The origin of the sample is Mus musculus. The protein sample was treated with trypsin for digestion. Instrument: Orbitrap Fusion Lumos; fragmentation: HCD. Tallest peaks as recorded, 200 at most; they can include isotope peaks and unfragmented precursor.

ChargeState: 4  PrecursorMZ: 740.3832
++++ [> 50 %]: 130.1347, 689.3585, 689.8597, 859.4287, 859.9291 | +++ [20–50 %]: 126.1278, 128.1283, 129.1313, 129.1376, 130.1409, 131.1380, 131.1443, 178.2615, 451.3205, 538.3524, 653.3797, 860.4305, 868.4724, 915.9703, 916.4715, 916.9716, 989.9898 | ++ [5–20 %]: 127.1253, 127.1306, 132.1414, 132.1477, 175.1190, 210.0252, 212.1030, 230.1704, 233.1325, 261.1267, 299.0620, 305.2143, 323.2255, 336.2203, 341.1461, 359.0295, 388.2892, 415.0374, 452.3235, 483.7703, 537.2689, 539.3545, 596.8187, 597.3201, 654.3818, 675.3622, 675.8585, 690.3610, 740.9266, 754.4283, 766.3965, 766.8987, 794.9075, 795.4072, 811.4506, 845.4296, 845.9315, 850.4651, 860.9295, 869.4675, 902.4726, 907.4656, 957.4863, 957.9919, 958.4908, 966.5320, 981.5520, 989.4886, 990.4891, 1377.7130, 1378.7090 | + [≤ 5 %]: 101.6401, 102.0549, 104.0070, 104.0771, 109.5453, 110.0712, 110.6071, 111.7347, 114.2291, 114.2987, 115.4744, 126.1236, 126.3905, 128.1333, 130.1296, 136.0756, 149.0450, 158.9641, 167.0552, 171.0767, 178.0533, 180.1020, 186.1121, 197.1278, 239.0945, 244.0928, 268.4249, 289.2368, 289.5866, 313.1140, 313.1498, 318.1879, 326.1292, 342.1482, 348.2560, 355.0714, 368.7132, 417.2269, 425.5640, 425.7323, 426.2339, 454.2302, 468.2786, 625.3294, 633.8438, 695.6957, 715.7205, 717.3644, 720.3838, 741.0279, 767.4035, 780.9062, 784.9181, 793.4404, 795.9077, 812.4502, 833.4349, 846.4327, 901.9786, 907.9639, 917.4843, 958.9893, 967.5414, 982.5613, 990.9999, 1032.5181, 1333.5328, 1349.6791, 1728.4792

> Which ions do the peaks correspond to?
m/z 102.0549: E immonium
m/z 126.1236: tag reporter
m/z 126.1278: tag reporter
m/z 127.1253: tag reporter
m/z 127.1306: tag reporter
m/z 128.1283: tag reporter
m/z 128.1333: tag reporter
m/z 129.1313: tag reporter
m/z 129.1376: tag reporter
m/z 130.1296: tag reporter
m/z 130.1347: tag reporter
m/z 130.1409: tag reporter
m/z 131.1380: tag reporter
m/z 131.1443: tag reporter
m/z 132.1414: tag reporter
m/z 132.1477: tag reporter
m/z 136.0756: Y immonium
m/z 212.1030: int PGG
m/z 244.0928: int GGE
m/z 305.2143: intact tag
m/z 318.1879: y3-H2O++
m/z 341.1461: int PGGE
m/z 342.1482: int PGGE isotope
m/z 368.7132: y4-H2O++
m/z 425.7323: y6-H2O++
m/z 451.3205: y1
m/z 452.3235: y1 isotope
m/z 454.2302: int PGGEL
m/z 468.2786: b1
m/z 483.7703: b5++
m/z 538.3524: y2
m/z 539.3545: y2 isotope
m/z 596.8187: b7++
m/z 597.3201: b7++ isotope
m/z 625.3294: b8++
m/z 653.3797: y3
m/z 654.3818: y3 isotope
m/z 689.3585: b9++
m/z 689.8597: b9++ isotope
m/z 690.3610: b9++ 2nd isotope
m/z 754.4283: y4
m/z 766.3965: b11++
m/z 766.8987: b11++ isotope
m/z 767.4035: b11++ 2nd isotope
m/z 793.4404: y5-H2O
m/z 794.9075: b12++
m/z 795.4072: b12++ isotope
m/z 795.9077: b12++ 2nd isotope
m/z 811.4506: y5
m/z 812.4502: y5 isotope
m/z 850.4651: y6-H2O
m/z 859.4287: b13++
m/z 859.9291: b13++ isotope
m/z 860.4305: b13++ 2nd isotope
m/z 860.9295: b13++ 3rd isotope
m/z 868.4724: y6
m/z 907.4656: b14-NH3++
m/z 907.9639: b14-NH3++ isotope
m/z 915.9703: b14++
m/z 916.4715: b14++ isotope
m/z 916.9716: b14++ 2nd isotope
m/z 966.5320: b5
m/z 967.5414: b5 isotope
m/z 981.5520: y7
m/z 982.5613: y7 isotope
m/z 989.4886: b15++
m/z 1377.7130: b9
m/z 1378.7090: b9 isotope

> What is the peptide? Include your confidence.
(+304.21)-YLNRDPEGQPGGELM(+15.99)LGGTDSK(+304.21)
Probability: 99%

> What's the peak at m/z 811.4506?
The m/z 811.4506 peak is y5, meaning the last 5 residues (GTDSK), charge 1+.